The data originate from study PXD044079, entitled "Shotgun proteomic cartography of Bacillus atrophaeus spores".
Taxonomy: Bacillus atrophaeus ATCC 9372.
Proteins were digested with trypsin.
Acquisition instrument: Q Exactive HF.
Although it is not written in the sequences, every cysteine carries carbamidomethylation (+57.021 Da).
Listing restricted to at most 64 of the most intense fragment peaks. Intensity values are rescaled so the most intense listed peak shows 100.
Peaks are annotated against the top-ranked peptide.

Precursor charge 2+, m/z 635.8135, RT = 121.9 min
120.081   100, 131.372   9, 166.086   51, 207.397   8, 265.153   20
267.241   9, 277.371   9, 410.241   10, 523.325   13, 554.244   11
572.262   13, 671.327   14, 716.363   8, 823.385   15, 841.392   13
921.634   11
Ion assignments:
mz,ion
120.08,immonium F
166.09,y1
265.15,y2
554.24,b5-H2O
572.26,b5
671.33,b6
841.39,b8-H2O
Putative IDs:
1. EAIEEVTSFVF, probability 90%
Mods: none | Theoretical neutral mass: 1269.6129 Da | Cleavages seen: 4 of 10 | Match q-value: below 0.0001 | Source protein: Adenosylmethionine-8-amino-7-oxononanoate aminotransferase (bioA, A0ABM5M0F2) | Position in protein: 437-447 | Species: Bacillus atrophaeus